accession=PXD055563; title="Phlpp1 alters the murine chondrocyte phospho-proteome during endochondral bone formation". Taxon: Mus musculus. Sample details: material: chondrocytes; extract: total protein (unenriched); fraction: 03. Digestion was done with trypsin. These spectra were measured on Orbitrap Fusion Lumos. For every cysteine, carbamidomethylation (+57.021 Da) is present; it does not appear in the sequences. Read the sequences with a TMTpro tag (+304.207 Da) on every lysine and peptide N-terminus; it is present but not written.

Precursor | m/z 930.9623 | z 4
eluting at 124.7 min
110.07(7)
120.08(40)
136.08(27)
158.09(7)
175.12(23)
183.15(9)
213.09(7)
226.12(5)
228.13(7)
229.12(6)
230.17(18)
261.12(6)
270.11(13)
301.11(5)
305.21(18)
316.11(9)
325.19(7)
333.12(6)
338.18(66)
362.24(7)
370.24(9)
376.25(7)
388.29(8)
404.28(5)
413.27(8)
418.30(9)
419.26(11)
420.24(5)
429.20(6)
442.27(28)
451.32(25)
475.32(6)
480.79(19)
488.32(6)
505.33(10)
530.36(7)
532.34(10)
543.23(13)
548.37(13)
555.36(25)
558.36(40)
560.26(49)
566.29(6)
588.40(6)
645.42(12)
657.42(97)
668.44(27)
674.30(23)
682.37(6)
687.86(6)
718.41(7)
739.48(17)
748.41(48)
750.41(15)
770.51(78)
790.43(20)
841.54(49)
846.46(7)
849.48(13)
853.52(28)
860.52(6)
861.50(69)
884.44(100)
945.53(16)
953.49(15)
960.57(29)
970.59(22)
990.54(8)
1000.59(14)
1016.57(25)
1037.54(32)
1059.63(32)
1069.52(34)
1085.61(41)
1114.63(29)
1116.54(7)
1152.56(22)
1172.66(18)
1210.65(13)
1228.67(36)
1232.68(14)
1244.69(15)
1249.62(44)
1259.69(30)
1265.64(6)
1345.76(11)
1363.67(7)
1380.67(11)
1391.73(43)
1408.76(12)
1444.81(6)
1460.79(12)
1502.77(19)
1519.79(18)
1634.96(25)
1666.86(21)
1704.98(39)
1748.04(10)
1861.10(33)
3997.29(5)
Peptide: HILANFNNYQFFIGENMNPDGMVALLDYR
Probability: 99%
Modifications: only the fixed ones
Calculated mass: 3719.8189 Da
Precursor mass error: +0.3 ppm
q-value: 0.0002
From protein: Translationally-controlled tumor protein (Tpt1, P63028)
Position in protein: 124-152
Protein's organism: Mus musculus
Order not shown by the fragments: F12-M17, P19-D20, G21-M22, A24-L25, L26-D27
Labelled peaks:
110.07 imm. H
120.08 imm. F
136.08 imm. Y
158.09 y1-17
175.12 y1
270.11 int(PDG)
301.11 int(GEN)
305.21 whole tag
338.18 y2
370.24 b4(2+)
442.27 b1
555.36 b2
566.29 y4
668.44 b3
687.86 b9-17(2+)
739.48 b4
750.41 y6
849.48 y7
853.52 b5
1000.59 b6
1037.54 y9
1114.63 b7
1228.67 b8
1249.62 y11
1363.67 y12
1391.73 b9
1502.77 b10-17
1519.79 b10
1666.86 b11